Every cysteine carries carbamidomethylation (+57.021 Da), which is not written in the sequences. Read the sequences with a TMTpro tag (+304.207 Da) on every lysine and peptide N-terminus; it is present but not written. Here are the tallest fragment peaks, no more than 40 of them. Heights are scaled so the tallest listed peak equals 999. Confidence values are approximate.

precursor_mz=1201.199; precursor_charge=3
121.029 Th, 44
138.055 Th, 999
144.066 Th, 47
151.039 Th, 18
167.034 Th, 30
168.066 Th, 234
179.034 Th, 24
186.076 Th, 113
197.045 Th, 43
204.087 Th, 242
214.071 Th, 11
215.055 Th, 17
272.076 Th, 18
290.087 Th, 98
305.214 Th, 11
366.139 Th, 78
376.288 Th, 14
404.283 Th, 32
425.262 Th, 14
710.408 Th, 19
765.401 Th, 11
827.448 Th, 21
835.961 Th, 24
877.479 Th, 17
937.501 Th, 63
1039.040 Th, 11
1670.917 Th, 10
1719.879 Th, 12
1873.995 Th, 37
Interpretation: VVNSTTGPGEHLR, glycosylated (about 1931 Da of glycan, composition uncertain) (prob. 0.90)
Neutral mass: 3600.575 Da
Identified fragments:
- 138.055: oxonium HexNAc fragment
- 144.066: oxonium HexNAc fragment
- 168.066: oxonium HexNAc-2H2O
- 186.076: oxonium HexNAc-H2O
- 204.087: oxonium HexNAc
- 305.214: cleaved tag
- 366.139: oxonium HexHexNAc
- 376.288: a1
- 404.283: b1
- 425.262: y3
- 765.401: y7
- 835.961: Y0^2
- 937.501: Y1^2
- 1039.040: Y2^2
- 1670.917: Y0
- 1873.995: Y1

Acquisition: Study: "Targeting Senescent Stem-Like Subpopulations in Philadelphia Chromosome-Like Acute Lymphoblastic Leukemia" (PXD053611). Source species: Mus musculus. Conditions of this sample: run type: fraction series; material: leukemia cells from xenograft; health: CRLF2-rearranged Ph-like B-cell acute lymphoblastic leukemia; treatment: ruxolitinib in vivo; extract: TiO2 phosphopeptide enrichment; mixed channels: ruxolitinib 0, 3, 7, 28, 56 days in two xenograft models; fraction: 18. Proteolytic enzyme: trypsin. Instrument and fragmentation method: Q Exactive HF, HCD.